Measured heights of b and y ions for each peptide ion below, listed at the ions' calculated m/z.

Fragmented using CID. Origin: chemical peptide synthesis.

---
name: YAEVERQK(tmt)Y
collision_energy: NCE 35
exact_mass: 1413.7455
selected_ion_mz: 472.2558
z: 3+
peak_mz: [590.830, 526.309, 626.348, 592.261, 235.108, 617.343, 412.253, 364.150, 182.081, 539.339, 374.685, 438.714, 667.398]
i: [100, 23, 23, 19, 14, 12, 11, 4, 2, 2, 1, 1, 1]
ann: ["y7^2", "y6^2", "y8^2", "b5", "b2", "b8^2", "y4^2", "b3", "y1", "y2", "b6^2", "b7^2", "y3"]

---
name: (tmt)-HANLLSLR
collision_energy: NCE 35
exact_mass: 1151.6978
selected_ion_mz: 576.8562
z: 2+
peak_mz: [786.483, 978.593, 778.477, 367.229, 665.393, 715.446, 175.119, 333.200, 552.309, 865.509, 438.266, 375.235, 358.227, 433.258, 488.319, 301.205, 601.403, 389.742, 489.800, 288.203, 244.663]
i: [100, 55, 44, 42, 32, 28, 27, 24, 22, 21, 15, 14, 13, 13, 13, 12, 10, 8, 8, 5, 2]
ann: ["y7", "b7", "b5", "b1", "b4", "y6", "y1", "b4^2", "b3", "b6", "b2", "y3", "y6^2", "b6^2", "y4", "y5^2", "y5", "b5^2", "b7^2", "y2", "y4^2"]

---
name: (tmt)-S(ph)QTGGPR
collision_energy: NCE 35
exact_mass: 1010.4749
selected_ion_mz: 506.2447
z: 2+
peak_mz: [487.262, 615.321, 386.215, 397.169, 175.119, 740.318, 329.193, 272.172, 837.371, 683.296, 525.227, 626.275, 244.135, 308.164]
i: [100, 77, 66, 61, 55, 50, 48, 37, 32, 22, 12, 11, 7, 3]
ann: ["y5", "y6", "y4", "b1", "y1", "b5", "y3", "y2", "b6", "b4", "b2", "b3", "y5^2", "y6^2"]

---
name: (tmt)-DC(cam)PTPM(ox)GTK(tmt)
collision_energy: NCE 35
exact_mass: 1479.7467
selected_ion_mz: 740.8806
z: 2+
peak_mz: [345.197, 505.228, 703.328, 976.534, 1136.564, 778.433, 376.276, 477.323, 534.345, 1105.486, 947.416, 568.786, 602.281, 879.481, 1004.438, 681.380, 389.720, 488.770, 440.244, 800.381]
i: [100, 93, 92, 80, 68, 61, 39, 37, 24, 21, 13, 11, 9, 9, 8, 5, 4, 4, 3, 2]
ann: ["b1", "b2", "b4", "y7", "y8", "y5", "y1", "y2", "y3", "b8", "b6", "y8^2", "b3", "y6", "b7", "y4", "y5^2", "y7^2", "y6^2", "b5"]

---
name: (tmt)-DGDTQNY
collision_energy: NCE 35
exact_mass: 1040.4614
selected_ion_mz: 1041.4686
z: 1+
peak_mz: [517.246, 860.395, 345.197, 746.352, 618.293, 402.219, 697.279, 525.230]
i: [100, 79, 76, 48, 16, 5, 3, 1]
ann: ["b3", "b6", "b1", "b5", "b4", "b2", "y6", "y4"]

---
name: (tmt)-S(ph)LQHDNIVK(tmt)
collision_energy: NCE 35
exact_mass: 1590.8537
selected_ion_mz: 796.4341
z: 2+
peak_mz: [702.471, 376.276, 890.397, 608.800, 775.370, 954.557, 475.344, 1216.593, 817.498, 1195.700, 638.311, 1082.616, 588.428, 1117.524, 397.169, 1004.440, 510.253, 541.811, 598.353]
i: [100, 26, 23, 20, 20, 15, 12, 11, 9, 9, 8, 7, 5, 5, 4, 3, 2, 2, 2]
ann: ["y4", "y1", "b5", "b8^2", "b4", "y6", "y2", "b8", "y5", "y8", "b3", "y7", "y3", "b7", "b1", "b6", "b2", "y7^2", "y8^2"]

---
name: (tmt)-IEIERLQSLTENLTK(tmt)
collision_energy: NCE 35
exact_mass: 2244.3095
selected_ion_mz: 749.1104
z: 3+
peak_mz: [828.462, 376.276, 704.450, 771.440, 706.919, 887.517, 477.323, 935.528, 1047.625, 714.424, 590.407, 766.454, 934.541, 952.039, 472.297, 585.381, 656.395, 343.254, 833.493, 885.004, 435.766, 556.337, 599.853, 567.832, 688.403, 830.975, 870.525, 1134.657, 524.316, 1111.667, 1311.783, 467.774, 492.308, 983.609, 1541.874, 417.250, 1198.699, 1262.715, 1375.799, 1412.831]
i: [100, 83, 74, 71, 67, 60, 57, 52, 52, 43, 38, 38, 38, 38, 36, 36, 31, 29, 26, 21, 17, 17, 17, 14, 14, 14, 14, 12, 7, 7, 7, 5, 5, 5, 5, 2, 2, 2, 2, 2]
ann: ["b12^2", "y1", "y4", "b11^2", "b10^2", "y13^2", "y2", "b14^2", "y7", "b4", "y3", "y11^2", "y6", "y14^2", "b2", "b3", "b9^2", "b1", "y5", "b13^2", "b5^2", "b7^2", "b8^2", "y8^2", "y10^2", "y12^2", "b5", "y8", "y7^2", "b7", "b9", "y6^2", "b6^2", "b6", "b11", "y5^2", "b8", "y9", "y10", "b10"]

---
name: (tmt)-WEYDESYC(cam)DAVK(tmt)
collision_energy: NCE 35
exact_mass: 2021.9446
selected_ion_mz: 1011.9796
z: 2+
peak_mz: [823.382, 546.381, 1477.578, 1200.577, 1478.667, 376.276, 545.292, 952.425, 1071.534, 1647.683, 708.355, 984.502, 1315.604, 821.439, 1548.615, 475.344, 1202.520, 1039.457, 1607.710, 416.250, 661.408, 1362.551, 804.358]
i: [100, 81, 75, 52, 45, 34, 34, 34, 25, 22, 17, 17, 17, 15, 14, 13, 13, 12, 12, 10, 8, 6, 2]
ann: ["b4", "y3", "b9", "y8", "y10", "y1", "b2", "b5", "y7", "b11", "b3", "y6", "y9", "y5", "b10", "y2", "b7", "b6", "y11", "b1", "y4", "b8", "y11^2"]

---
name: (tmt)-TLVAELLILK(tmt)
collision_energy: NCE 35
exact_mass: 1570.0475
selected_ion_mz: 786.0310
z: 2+
peak_mz: [743.450, 856.534, 715.528, 602.444, 1028.692, 969.618, 376.276, 489.360, 543.370, 828.612, 957.655, 444.302, 614.407, 1082.702, 331.218, 1127.760, 1195.786, 514.849, 1240.844]
i: [100, 100, 93, 73, 73, 67, 60, 60, 47, 47, 47, 40, 40, 40, 20, 20, 20, 13, 13]
ann: ["b5", "b6", "y4", "y3", "y7", "b7", "y1", "y2", "b3", "y5", "y6", "b2", "b4", "b8", "b1", "y8", "b9", "y7^2", "y9"]

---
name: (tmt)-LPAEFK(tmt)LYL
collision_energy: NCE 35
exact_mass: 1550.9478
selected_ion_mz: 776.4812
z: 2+
peak_mz: [1209.708, 343.254, 629.402, 710.934, 572.860, 912.576, 640.387, 605.358, 1041.618, 765.507, 511.344, 787.455, 1112.655]
i: [100, 36, 30, 27, 19, 12, 9, 6, 4, 3, 2, 2, 2]
ann: ["y8", "b1", "b7^2", "b8^2", "b6^2", "y5", "b4", "y8^2", "y6", "y4", "b3", "b5", "y7"]

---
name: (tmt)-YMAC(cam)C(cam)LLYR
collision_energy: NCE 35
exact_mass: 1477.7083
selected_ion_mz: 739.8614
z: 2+
peak_mz: [1086.489, 1141.541, 1028.457, 955.449, 393.234, 915.372, 524.274, 595.311, 884.412, 724.381, 1304.604, 755.342, 564.350, 451.266, 338.182, 543.748, 442.710]
i: [100, 81, 74, 69, 54, 50, 47, 38, 38, 26, 26, 19, 12, 10, 8, 2, 1]
ann: ["y8", "b7", "b6", "y7", "b1", "b5", "b2", "b3", "y6", "y5", "b8", "b4", "y4", "y3", "y2", "y8^2", "y6^2"]

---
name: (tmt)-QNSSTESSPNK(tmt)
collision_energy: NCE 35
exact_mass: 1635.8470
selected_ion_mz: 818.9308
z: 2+
peak_mz: [587.371, 761.435, 674.403, 876.426, 1050.490, 1279.633, 376.276, 747.383, 358.229, 472.272, 890.478, 1165.590, 559.304, 963.458, 991.526, 646.336, 1078.558, 1261.586, 490.319, 640.320]
i: [100, 62, 42, 35, 35, 35, 27, 23, 19, 19, 19, 19, 15, 15, 15, 12, 12, 12, 8, 8]
ann: ["y3", "y5", "y4", "b6", "b8", "y10", "y1", "b5", "b1", "b2", "y6", "y9", "b3", "b7", "y7", "b4", "y8", "b10", "y2", "y10^2"]